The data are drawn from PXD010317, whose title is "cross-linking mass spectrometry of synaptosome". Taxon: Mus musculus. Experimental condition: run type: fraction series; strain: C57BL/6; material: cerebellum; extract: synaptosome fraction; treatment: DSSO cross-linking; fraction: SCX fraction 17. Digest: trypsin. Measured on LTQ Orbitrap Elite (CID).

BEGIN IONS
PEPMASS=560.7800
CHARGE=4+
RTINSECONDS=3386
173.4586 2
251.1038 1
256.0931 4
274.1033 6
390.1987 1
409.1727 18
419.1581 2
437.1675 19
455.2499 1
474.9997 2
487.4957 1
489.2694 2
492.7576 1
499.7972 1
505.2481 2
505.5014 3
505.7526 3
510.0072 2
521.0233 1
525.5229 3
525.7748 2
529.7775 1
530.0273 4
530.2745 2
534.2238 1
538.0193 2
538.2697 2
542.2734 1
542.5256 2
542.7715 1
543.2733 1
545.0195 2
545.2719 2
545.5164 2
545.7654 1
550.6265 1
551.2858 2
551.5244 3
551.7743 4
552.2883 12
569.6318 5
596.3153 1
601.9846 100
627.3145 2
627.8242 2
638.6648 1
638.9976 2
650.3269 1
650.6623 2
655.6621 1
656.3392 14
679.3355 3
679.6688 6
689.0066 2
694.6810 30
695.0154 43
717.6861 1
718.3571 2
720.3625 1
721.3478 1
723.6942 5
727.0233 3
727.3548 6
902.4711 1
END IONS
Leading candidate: ASDYPGPLSVSSHSRPEAPGTK (fairly confident, 90%)
Modifications: none; Formula: C96H150N28O34; Theoretical neutral mass: 2239.0869 Da; Backbone bonds with an ion: 8 of 21; From protein: Family with sequence similarity 171, member A1 (Fam171a1, A2ATK9); Protein positions: 370-391; Species: Mus musculus; Observed mass: 2239.091 Da
Fragment assignments: 627.3145 y12²⁺, 720.3625 y14²⁺ +SV, 550.6265 y16³⁺ +PL, 569.6318 y17³⁺ +G, 902.4711 y18²⁺ +P, 601.9846 y18³⁺, 656.3392 y19³⁺ +Y, 694.6810 y20³⁺ +D, 723.6942 y21³⁺ +S, 274.1033 b3 +ASD, 437.1675 b4 +Y, 534.2238 b5 +P, 256.0931 b3-H2O, 419.1581 b4-H2O, 409.1727 a4, 695.0154 y20³⁺ M+1